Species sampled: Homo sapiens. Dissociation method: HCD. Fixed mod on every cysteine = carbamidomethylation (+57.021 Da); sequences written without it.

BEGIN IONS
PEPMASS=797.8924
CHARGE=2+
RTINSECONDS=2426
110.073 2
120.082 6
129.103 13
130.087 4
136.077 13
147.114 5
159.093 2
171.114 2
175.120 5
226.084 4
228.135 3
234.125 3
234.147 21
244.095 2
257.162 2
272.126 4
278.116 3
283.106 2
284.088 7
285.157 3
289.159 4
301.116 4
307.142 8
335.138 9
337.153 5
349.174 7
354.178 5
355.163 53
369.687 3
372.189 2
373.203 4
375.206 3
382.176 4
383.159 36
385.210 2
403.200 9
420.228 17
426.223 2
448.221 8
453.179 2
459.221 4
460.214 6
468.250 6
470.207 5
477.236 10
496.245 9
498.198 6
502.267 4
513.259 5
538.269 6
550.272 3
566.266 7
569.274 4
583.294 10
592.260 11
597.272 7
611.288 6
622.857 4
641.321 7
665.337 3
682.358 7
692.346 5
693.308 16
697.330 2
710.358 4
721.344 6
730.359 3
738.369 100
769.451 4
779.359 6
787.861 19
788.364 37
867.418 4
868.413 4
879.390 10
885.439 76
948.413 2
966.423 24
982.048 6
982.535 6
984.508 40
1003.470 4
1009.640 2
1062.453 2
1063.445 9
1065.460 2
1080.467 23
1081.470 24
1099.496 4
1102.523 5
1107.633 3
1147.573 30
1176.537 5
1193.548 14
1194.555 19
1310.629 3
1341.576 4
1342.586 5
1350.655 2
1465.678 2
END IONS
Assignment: LGGGYYVFPGASHNR (confidence 0.99)
Modified residues: none; Elemental formula: C73H103N21O20; Monoisotopic mass: 1593.7688 Da; Mass error: +0.9 ppm; Backbone bonds with an ion: 12 of 14
Peak labels:
738.37,y(7)
885.44,y(8)
984.51,y(9)
1147.57,y(10)
420.23,a(5)
136.08,imm. Y
583.29,a(6)
335.14,GGGY internal
448.22,b(5)
641.32,y(6)
682.36,a(7)
611.29,b(6)
120.08,imm. F
721.34,y(7)-NH3
513.26,y(4)
692.35,b(7)-H2O
175.12,y(1)
289.16,y(2)
868.41,y(8)-NH3
710.36,b(7)
867.42,y(8)-H2O
285.16,b(4)
369.69,y(7) 2+
228.14,b(3)
1310.63,y(11)
278.12,GGY internal
110.07,imm. H
257.16,a(4)
426.22,y(3)
171.11,b(2)